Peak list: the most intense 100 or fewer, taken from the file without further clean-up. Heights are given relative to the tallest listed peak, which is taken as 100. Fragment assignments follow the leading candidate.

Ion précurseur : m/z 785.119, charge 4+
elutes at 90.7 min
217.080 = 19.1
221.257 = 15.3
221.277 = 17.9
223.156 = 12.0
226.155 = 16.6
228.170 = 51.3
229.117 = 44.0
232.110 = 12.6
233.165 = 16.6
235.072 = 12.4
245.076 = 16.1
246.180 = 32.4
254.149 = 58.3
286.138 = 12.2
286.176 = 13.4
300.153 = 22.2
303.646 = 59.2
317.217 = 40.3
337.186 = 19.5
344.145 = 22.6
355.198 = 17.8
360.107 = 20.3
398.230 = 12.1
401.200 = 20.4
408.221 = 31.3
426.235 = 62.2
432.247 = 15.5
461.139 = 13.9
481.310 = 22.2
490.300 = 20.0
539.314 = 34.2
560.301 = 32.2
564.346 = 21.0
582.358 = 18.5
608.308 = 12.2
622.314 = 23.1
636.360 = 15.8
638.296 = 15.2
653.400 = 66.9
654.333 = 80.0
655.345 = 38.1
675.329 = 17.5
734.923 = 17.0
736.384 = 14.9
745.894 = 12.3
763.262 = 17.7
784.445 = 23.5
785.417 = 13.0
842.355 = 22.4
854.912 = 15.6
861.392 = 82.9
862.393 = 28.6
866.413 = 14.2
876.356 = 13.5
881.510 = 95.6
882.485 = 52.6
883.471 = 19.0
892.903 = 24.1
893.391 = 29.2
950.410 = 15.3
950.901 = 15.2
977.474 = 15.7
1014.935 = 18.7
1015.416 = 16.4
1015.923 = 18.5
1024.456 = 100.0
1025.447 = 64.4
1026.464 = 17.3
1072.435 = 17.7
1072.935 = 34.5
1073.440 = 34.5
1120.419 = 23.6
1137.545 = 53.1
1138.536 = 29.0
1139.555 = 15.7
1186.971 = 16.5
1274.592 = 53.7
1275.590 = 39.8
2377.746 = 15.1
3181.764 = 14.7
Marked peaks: no assignments
Peptide candidates: unidentified
Measured neutral mass: 3136.447 Da

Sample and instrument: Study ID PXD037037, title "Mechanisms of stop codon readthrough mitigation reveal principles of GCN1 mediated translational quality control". The study covers Caenorhabditis elegans and Homo sapiens. The digesting enzyme was trypsin. The spectra come from Q Exactive HF, and fragmentation was by HCD.